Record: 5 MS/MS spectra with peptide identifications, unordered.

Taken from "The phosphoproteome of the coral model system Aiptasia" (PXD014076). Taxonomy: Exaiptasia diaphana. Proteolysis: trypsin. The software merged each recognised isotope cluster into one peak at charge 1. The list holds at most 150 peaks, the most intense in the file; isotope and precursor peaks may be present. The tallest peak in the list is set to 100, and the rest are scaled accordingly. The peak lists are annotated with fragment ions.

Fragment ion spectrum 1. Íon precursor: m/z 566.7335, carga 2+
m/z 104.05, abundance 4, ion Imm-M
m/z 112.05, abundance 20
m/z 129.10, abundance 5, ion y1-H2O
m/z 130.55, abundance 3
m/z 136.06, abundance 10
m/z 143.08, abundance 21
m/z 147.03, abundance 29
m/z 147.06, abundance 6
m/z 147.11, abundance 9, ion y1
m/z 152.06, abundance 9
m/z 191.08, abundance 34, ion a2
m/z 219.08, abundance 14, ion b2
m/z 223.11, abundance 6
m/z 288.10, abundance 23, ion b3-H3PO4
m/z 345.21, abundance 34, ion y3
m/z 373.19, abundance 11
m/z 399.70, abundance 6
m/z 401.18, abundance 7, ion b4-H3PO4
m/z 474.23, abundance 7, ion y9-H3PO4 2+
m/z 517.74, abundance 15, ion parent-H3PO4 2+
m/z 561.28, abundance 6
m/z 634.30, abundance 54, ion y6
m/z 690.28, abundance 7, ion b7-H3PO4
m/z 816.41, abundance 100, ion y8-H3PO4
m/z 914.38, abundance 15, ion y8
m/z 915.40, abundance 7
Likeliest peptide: SMS(ph)LSSDPTK
Reliability: near certain, 98%
Not ruled out: nothing close
Cleavages seen: 4 of 9
Neutral mass: 1131.452 Da
Residues whose order the peaks leave open: S1-M2, S3-L4, S5-D7, P8-T9

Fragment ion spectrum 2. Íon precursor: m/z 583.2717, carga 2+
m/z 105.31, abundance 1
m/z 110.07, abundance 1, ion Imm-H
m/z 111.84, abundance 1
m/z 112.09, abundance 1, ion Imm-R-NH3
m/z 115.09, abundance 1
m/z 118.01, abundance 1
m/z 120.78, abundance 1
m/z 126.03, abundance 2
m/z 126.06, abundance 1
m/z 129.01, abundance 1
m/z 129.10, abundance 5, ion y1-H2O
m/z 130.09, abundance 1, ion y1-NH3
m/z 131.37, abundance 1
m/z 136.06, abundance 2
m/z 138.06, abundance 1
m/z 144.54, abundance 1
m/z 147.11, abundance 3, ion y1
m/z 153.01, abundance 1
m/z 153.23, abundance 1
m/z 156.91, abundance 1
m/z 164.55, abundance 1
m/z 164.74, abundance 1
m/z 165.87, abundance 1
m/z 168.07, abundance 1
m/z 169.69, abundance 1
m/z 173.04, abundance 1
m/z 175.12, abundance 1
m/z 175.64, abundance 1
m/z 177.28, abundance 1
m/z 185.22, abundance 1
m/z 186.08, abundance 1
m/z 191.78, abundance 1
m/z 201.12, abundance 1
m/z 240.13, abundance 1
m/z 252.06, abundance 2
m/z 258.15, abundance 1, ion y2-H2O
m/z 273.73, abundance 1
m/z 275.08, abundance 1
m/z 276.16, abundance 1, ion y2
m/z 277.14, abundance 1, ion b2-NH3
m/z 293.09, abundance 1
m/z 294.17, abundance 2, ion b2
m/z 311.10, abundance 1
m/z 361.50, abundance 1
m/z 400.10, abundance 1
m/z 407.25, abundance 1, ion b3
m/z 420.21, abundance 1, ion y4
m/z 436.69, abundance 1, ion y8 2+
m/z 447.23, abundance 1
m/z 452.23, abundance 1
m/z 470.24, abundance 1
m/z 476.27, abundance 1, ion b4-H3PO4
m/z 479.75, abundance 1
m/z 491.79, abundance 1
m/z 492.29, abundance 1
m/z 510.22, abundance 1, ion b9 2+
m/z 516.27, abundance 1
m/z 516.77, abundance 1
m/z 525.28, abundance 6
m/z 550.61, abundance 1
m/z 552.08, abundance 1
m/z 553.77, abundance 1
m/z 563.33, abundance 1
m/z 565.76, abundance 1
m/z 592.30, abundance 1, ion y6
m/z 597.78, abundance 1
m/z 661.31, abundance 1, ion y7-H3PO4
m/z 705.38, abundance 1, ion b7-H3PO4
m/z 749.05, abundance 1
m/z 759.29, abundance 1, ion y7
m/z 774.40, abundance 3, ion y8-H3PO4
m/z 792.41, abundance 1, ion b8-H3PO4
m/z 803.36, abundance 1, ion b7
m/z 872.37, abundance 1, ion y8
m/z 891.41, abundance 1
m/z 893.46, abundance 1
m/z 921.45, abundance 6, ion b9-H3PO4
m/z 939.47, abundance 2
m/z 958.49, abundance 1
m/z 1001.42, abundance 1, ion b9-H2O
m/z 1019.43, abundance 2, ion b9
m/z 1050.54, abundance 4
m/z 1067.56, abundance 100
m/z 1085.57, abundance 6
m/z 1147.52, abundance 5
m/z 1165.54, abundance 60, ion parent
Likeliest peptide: HRLS(ph)TAGSEK
Reliability: very likely, 90%
Not ruled out: nothing close
Cleavages seen: 7 of 9
Neutral mass: 1164.529 Da
Residues whose order the peaks leave open: H1-R2, T5-A6

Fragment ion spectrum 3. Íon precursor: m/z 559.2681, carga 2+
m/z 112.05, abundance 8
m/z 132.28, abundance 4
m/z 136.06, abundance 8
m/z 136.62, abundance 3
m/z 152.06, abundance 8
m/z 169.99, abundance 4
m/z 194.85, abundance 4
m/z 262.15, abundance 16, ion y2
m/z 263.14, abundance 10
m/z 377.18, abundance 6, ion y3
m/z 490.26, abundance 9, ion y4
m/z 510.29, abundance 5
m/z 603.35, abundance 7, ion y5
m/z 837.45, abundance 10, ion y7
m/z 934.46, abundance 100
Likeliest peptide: IS(ph)SFLIDSR
Reliability: very likely, 95%
Not ruled out: ISS(ph)FLIDSR, long shot, 5%
Cleavages seen: 5 of 8
Neutral mass: 1116.522 Da
Residues whose order the peaks leave open: I1-S2, S3-F4, S8-R9

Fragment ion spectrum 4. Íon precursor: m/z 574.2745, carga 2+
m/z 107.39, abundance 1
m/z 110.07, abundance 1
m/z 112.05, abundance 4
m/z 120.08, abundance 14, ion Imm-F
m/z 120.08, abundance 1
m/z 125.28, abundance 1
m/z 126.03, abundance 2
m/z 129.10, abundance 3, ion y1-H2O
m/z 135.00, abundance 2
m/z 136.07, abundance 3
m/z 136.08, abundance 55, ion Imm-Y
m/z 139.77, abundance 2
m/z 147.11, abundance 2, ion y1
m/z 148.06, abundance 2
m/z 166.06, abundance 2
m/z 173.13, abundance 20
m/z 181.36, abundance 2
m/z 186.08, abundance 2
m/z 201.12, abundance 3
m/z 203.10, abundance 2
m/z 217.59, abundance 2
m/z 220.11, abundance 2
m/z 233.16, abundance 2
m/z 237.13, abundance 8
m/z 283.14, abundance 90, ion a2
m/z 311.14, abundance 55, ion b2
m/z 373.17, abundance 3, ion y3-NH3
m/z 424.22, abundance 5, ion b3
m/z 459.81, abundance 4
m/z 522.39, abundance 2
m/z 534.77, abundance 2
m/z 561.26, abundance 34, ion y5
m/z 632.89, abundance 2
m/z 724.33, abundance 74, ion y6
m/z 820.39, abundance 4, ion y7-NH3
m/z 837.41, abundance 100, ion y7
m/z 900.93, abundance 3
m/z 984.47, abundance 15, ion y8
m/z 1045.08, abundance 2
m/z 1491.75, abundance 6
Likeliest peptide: YFLYGNNEK
Reliability: near certain, 99%
Not ruled out: nothing close
Cleavages seen: 5 of 8
Neutral mass: 1146.534 Da
Residues whose order the peaks leave open: G5-E8

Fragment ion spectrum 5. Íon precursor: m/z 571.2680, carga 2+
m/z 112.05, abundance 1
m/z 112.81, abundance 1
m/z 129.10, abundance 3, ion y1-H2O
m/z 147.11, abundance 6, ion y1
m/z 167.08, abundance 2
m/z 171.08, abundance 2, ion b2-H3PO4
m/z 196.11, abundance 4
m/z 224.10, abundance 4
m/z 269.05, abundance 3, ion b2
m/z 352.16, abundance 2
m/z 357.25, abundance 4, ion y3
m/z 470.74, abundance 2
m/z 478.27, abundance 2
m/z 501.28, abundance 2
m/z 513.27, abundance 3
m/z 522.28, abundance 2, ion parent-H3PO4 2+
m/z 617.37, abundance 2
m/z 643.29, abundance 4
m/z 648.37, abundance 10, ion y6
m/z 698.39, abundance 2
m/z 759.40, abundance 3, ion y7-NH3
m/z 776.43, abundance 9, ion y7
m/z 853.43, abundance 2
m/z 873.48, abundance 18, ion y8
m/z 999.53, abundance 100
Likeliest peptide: TS(ph)PQGSFPLK
Reliability: very likely, 90%
Not ruled out: T(ph)SPQGSFPLK, long shot, 10%
Cleavages seen: 5 of 9
Neutral mass: 1140.521 Da
Residues whose order the peaks leave open: T1-S2, G5-F7, P8-L9